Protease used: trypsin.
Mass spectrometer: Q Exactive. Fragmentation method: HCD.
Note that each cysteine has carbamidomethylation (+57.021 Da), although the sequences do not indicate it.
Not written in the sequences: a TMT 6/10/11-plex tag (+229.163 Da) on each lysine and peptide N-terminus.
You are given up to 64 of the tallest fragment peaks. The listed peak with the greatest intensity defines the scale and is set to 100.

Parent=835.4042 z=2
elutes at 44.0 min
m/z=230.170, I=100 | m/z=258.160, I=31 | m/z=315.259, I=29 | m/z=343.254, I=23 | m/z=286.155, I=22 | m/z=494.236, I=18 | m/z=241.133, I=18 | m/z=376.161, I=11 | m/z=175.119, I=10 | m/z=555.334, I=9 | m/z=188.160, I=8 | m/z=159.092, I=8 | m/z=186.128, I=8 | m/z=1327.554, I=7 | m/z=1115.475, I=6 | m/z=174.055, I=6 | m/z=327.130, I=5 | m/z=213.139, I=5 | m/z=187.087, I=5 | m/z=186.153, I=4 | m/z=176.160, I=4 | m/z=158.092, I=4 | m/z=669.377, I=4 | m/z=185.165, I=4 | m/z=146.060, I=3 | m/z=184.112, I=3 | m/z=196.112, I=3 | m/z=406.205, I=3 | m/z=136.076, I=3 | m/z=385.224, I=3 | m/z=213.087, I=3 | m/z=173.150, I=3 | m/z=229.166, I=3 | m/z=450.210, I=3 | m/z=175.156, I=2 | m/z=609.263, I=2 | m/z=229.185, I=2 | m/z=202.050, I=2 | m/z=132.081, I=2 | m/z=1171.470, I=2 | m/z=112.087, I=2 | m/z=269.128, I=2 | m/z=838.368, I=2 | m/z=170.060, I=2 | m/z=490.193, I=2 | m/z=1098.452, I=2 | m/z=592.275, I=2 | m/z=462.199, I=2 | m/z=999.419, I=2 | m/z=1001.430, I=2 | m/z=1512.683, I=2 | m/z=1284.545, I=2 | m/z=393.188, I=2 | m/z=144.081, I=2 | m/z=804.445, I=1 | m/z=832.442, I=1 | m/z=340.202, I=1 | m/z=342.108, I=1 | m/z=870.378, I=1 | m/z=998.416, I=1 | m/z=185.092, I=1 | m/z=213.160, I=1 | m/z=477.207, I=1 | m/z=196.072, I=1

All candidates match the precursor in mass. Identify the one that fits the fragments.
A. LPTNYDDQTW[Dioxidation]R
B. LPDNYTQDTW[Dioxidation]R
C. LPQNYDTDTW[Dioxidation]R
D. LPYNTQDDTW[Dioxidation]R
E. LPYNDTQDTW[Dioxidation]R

B, i.e. LPDNYTQDTW[Dioxidation]R. Matching b and y ions: 5 for A, 12 for B, 6 for C, 7 for D and 9 for E.

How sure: 90%
Annotated peaks:
immonium R-NH3 112.09
immonium Y 136.08
y1-NH3 158.09
immonium W 159.09
y1 175.12
cleaved tag 230.17
a1 315.26
int PDN 327.13
b1 343.25
y2-NH3 376.16
y2 393.19
y3-NH3 477.21
int PDNY 490.19
y3 494.24
b3 555.33
y4 609.26
b4 669.38
a5 804.45
b5 832.44
y6 838.37
y7 1001.43
y8-NH3 1098.45
y8 1115.48
y10 1327.55